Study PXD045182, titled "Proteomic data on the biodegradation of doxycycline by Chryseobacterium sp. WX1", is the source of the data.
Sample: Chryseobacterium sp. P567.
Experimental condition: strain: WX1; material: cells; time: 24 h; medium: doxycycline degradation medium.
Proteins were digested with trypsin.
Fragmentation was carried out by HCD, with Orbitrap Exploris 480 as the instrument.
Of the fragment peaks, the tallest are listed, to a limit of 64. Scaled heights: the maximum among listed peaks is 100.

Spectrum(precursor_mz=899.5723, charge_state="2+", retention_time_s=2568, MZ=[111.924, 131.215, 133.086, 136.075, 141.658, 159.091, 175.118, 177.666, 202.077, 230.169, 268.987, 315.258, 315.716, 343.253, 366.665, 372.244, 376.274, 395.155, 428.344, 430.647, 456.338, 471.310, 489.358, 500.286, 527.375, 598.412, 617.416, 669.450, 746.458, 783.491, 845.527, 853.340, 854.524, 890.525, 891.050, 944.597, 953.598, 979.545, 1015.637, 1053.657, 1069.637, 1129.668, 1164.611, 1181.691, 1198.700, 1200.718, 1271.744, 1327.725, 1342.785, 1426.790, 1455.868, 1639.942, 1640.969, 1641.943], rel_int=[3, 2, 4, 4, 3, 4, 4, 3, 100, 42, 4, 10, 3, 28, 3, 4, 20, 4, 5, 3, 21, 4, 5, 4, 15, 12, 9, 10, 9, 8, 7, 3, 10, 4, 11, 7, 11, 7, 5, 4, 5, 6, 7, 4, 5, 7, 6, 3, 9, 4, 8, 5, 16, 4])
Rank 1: [+229.1629]-LIAAANAVVEQLK[+229.1629]
Probability: 90%
Molecular formula: C76[13C]8H146N18[15N]2O22
Explained intensity: 55%
Cleavages seen: 12 of 12
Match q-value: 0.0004
Protein: Large ribosomal subunit protein bL9 (rplI, A0A411DL22)
Observed mass: 1797.130 Da
Matched peaks:
- 230.169: tag ion
- 315.258: a1
- 343.253: b1
- 376.274: y1
- 428.344: a2
- 456.338: b2
- 489.358: y2
- 527.375: b3
- 598.412: b4
- 617.416: y3
- 669.450: b5
- 746.458: y4
- 783.491: b6
- 845.527: y5
- 854.524: b7
- 891.050: prec-NH3²⁺
- 944.597: y6
- 953.598: b8
- 1015.637: y7
- 1129.668: y8
- 1200.718: y9
- 1271.744: y10
- 1342.785: y11
- 1455.868: y12